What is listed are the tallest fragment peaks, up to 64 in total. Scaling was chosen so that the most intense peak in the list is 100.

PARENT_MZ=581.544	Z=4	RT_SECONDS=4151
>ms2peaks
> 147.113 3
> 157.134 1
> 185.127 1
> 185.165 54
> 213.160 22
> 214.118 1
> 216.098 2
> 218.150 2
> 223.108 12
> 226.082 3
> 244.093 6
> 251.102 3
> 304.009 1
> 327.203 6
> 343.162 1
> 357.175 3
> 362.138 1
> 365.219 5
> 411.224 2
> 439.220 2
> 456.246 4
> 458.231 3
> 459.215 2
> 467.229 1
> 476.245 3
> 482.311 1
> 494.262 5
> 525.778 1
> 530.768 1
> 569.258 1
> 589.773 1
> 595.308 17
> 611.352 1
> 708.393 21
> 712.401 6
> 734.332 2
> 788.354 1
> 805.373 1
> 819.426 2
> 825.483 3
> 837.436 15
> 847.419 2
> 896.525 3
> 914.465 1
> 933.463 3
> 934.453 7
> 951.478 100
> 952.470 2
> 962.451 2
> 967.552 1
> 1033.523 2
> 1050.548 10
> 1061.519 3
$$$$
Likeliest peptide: SYVM[Oxidation]DIKDSTEAAAITEHVVK (0.90)
PTMs: oxidation on M4 | Molecular formula: C100H163N25O36S | Explained intensity: 9% | Backbone bonds with an ion: 8 of 20 | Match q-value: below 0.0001 | Source protein: Protein disulfide-isomerase A4 (PDIA4, Q29RV1) | Neutral mass: 2322.147 Da
Peak annotations:
y_1: 147.11
y_4: 482.31
y_5: 611.35
y_6: 712.40
y_7: 825.48
y_8: 896.53
y_9: 967.55
b_2: 251.10
a_2: 223.11

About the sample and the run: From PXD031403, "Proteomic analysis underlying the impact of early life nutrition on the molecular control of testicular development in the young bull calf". Sample source (organism): Bos taurus. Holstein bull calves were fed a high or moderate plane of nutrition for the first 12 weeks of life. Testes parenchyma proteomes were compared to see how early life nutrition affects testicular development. Conditions of this sample: material: testes parenchyma. The proteins had been digested by trypsin. MS2 spectra: HCD, acquired on Q Exactive.